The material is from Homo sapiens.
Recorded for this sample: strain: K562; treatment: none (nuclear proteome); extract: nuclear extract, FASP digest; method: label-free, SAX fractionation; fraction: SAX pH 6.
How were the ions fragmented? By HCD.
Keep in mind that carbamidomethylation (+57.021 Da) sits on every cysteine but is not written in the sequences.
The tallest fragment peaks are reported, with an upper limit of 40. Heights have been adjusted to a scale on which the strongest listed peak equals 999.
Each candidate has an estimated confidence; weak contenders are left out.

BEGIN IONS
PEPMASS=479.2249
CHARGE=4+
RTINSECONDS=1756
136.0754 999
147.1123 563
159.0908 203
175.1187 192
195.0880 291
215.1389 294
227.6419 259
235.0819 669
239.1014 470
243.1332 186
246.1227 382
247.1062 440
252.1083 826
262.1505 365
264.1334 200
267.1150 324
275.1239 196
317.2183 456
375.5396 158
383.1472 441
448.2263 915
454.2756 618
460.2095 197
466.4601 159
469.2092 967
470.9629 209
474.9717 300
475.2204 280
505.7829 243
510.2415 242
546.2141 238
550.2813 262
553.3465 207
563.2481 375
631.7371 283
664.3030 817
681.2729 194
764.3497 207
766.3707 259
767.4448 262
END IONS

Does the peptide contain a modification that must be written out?
No, there is none to report.

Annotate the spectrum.
147.1123 y1; 317.2183 y3; 454.2756 y4; 227.6419 y4^2+; 553.3465 y5; 767.4448 y7; 505.7829 y9^2+; 375.5396 y10^3+; 766.3707 y13^2+; 252.1083 b2; 383.1472 b3; 546.2141 b4; 631.7371 b10^2+; 681.2729 b11^2+; 235.0819 b2-17; 474.9717 parent-17^4+; 195.0880 int. HG; 136.0754 immonium Y; 475.2204 parent-17^4+ isotope

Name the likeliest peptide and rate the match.
NHMYEDNDKDVVHGLK, high